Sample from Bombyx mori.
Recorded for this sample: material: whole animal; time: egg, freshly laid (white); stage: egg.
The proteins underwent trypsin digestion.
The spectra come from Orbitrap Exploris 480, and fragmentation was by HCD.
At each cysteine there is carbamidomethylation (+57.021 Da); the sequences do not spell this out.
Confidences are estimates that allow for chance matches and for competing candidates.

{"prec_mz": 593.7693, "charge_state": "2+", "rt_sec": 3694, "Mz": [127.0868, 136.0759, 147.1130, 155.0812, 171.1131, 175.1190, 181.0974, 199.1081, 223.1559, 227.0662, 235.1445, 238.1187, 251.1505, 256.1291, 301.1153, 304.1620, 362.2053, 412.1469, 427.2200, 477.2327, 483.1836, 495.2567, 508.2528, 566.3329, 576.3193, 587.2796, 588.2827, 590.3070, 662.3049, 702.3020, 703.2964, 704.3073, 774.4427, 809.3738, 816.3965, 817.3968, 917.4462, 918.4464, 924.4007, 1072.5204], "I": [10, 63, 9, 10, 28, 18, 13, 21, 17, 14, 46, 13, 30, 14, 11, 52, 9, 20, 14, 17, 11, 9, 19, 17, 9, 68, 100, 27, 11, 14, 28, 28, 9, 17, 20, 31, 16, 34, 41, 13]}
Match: YVDFMNNQR
Confidence: 85%
Modifications: none; Precursor error: +0.3 ppm; Matched intensity: 21%; Cleavages seen: 4 of 8; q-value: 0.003; Termini: one end was not made by the enzyme
Labelled peaks: imm. Y (136.0759); a2 (235.1445); y7 (924.4007); y1 (175.1190); y6 (809.3738); y5 (662.3049)